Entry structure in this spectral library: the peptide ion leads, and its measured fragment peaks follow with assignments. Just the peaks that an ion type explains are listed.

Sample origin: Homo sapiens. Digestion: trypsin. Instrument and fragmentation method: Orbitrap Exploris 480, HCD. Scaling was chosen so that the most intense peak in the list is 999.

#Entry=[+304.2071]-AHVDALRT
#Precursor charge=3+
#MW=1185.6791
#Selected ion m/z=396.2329
No.,m/z,RA,label
1,110.071,999,Imm-H
2,112.087,20,Imm-R-NH3
3,187.071,19,int. DA
4,187.107,18,int. VD-CO
5,215.102,25,int. VD
6,257.158,192,b2++
7,259.140,54,y2-NH3+
8,276.166,20,y2+
9,286.139,33,int. VDA
10,305.214,78,whole tag
11,341.229,15,int. ALR
12,348.256,117,a1+
13,364.206,75,b4++
14,372.223,16,y3-NH3+
15,376.251,690,b1+
16,389.250,27,y3+
17,399.724,34,b5++
18,406.224,45,y7++
19,456.256,26,int. DALR
20,460.287,222,y4+
21,485.315,88,a2+
22,513.309,227,b2+
23,557.304,17,y5-H2O+
24,558.286,15,y5-NH3+
25,575.313,412,y5+
26,674.382,199,y6+
27,811.440,52,y7+
Certainty: 0.99

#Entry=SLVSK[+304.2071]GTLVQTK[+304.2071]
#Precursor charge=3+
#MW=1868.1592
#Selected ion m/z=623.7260
No.,m/z,RA,label
1,173.128,684,a2+
2,187.107,90,int. VS
3,187.144,61,int. TL-CO
4,201.123,457,b2+
5,215.139,57,int. TL
6,300.191,68,b3+
7,305.214,468,whole tag
8,331.711,102,y3-H2O++
9,451.319,999,y1+
10,502.329,124,int. SK[+304.2071]-H2O
11,520.341,137,int. SK[+304.2071]
12,552.367,775,y2+
13,577.361,95,int. SK[+304.2071]G
14,601.398,72,int. VSK[+304.2071]-H2O
15,619.407,106,int. VSK[+304.2071]
16,662.416,125,y3-H2O+
17,663.398,297,y3-NH3+
18,678.409,131,int. SK[+304.2071]GT
19,680.425,725,y3+
20,741.978,71,y8++
21,779.493,412,y4+
22,785.493,151,y9++
23,819.524,64,b5+
24,892.577,167,y5+
25,977.591,60,b7+
26,1050.645,79,y7+
27,1090.682,103,b8+
Certainty: 0.99

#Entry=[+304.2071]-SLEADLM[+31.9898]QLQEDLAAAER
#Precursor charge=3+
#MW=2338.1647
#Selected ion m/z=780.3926
No.,m/z,RA,label
1,175.119,200,y1+
2,187.071,41,int. AD
3,201.087,26,int. EA
4,201.123,56,int. DL-CO
5,214.155,30,int. QL-CO
6,229.118,32,int. DL
7,242.149,47,int. QL
8,258.108,35,int. QE
9,277.121,54,int. LM[+31.9898]
10,292.096,161,int. M[+31.9898]Q
11,304.161,71,y2+
12,305.214,70,whole tag
13,373.135,28,int. QED
14,375.198,124,y3+
15,392.148,37,int. DLM[+31.9898]
16,392.246,67,b1+
17,405.179,45,int. LM[+31.9898]Q
18,446.235,140,y4+
19,492.740,37,y9-H2O++
20,505.329,154,b2+
21,517.272,160,y5+
22,630.356,245,y6+
23,634.372,301,b3+
24,705.409,169,b4+
25,745.383,227,y7+
26,802.424,48,b5-H2O+
27,820.435,999,b5+
28,856.412,40,y8-H2O+
29,874.424,341,y8+
30,905.528,27,a6+
31,933.519,330,b6+
32,984.473,59,y9-H2O+
33,985.458,129,y9-NH3+
34,1002.483,370,y9+
35,1096.550,240,b7+
36,1115.568,165,y10+
37,1196.616,33,a8+
38,1224.609,119,b8+
39,1243.626,59,y11+
40,1337.694,40,b9+
41,1406.656,47,y12+
Certainty: 0.90

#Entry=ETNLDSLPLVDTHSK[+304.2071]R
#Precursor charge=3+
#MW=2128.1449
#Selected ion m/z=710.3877
No.,m/z,RA,label
1,110.071,37,Imm-H
2,175.118,81,y1+
3,183.149,42,int. LP-CO
4,200.139,78,int. NL-CO
5,203.102,41,a2+
6,211.144,44,int. LP
7,213.087,95,b2-H2O+
8,216.098,55,int. TN
9,228.134,55,int. NL
10,229.118,26,int. LD
11,231.097,59,b2+
12,305.214,74,whole tag
13,327.129,204,b3-H2O+
14,343.161,33,int. NLD
15,345.140,73,b3+
16,413.202,25,int. DSLP
17,425.239,34,int. PLVD
18,440.213,40,b4-H2O+
19,458.223,25,b4+
20,466.782,201,y5++
21,524.296,40,y6++
22,573.830,76,y7++
23,630.372,37,y8++
24,670.386,59,y9-NH3++
25,678.898,999,y9++
26,735.440,115,y10++
27,778.956,245,y11++
28,827.464,62,y12-H2O++
29,836.469,342,y12++
30,893.012,71,y13++
31,932.555,50,y5+
32,1047.584,67,y6+
33,1146.654,36,y7+
34,1259.734,27,y8+
35,1356.790,117,y9+
Certainty: 0.99

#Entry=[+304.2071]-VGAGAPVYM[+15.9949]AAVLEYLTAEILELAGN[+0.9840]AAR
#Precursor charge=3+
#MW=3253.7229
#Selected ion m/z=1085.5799
No.,m/z,RA,label
1,136.075,270,Imm-Y
2,175.119,193,y1+
3,197.128,68,int. PV
4,213.159,47,int. VL
5,219.079,97,int. M[+15.9949]A
6,243.133,93,int. LE
7,246.155,95,y2+
8,290.116,51,int. M[+15.9949]AA
9,311.105,123,int. YM[+15.9949]
10,317.193,608,y3+
11,360.191,55,int. PVY
12,382.142,133,int. YM[+15.9949]A
13,404.282,119,b1+
14,406.196,52,int. LEY
15,432.219,139,y4+
16,453.179,52,int. YM[+15.9949]AA
17,489.240,369,y5+
18,507.226,168,int. PVYM[+15.9949]
19,532.340,73,b3+
20,560.277,234,y6+
21,578.261,99,int. PVYM[+15.9949]A
22,589.362,61,b4+
23,632.403,47,a5+
24,649.301,108,int. PVYM[+15.9949]AA
25,660.399,999,b5+
26,673.361,280,y7+
27,802.403,272,y8+
28,828.522,60,a7+
29,856.519,716,b7+
30,915.487,275,y9+
31,1019.582,312,b8+
32,1028.571,193,y10+
33,1157.614,283,y11+
34,1166.620,96,b9+
35,1228.651,285,y12+
36,1237.655,72,b10+
37,1308.692,175,b11+
38,1329.700,336,y13+
39,1407.761,164,b12+
40,1442.785,169,y14+
41,1605.843,107,y15+
42,1734.889,96,y16+
43,1847.971,57,y17+
Certainty: 0.99